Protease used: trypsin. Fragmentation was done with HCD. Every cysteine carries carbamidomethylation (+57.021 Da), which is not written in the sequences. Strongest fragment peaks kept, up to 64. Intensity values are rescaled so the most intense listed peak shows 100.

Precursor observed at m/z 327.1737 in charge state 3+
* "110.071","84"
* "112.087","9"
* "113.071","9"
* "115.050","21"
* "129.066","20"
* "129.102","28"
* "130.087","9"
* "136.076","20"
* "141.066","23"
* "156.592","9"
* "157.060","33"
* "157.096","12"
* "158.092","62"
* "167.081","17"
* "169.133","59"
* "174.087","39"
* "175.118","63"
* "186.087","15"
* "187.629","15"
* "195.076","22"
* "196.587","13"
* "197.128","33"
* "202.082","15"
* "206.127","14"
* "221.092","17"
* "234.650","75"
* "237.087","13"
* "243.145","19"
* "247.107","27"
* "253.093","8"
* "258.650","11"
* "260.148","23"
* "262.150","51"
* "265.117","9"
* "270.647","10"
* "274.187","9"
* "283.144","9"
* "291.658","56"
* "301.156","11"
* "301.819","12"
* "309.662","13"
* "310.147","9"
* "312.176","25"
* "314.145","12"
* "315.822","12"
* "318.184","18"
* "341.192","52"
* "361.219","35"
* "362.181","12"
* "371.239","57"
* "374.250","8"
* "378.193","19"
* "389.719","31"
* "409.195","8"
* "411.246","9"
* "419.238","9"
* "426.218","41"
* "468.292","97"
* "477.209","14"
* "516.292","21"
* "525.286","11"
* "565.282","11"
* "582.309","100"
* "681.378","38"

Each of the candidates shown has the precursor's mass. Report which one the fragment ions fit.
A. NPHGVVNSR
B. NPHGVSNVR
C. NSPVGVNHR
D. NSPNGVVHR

C (NSPVGVNHR). Matched b and y ions: 2 for A, 2 for B, 11 for C and 9 for D.

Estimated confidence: 0.99
Annotated peaks: imm H 110.071; imm R-NH3 112.087; y2²⁺ 156.592; y1-NH3 158.092; a2 174.087; y1 175.118; b2 202.082; y7³⁺ 260.148; y5-NH3²⁺ 283.144; y5²⁺ 291.658; y2 312.176; y6²⁺ 341.192; y7²⁺ 389.719; y3-NH3 409.195; y3 426.218; y4 525.286; y5-NH3 565.282; y5 582.309; y6 681.378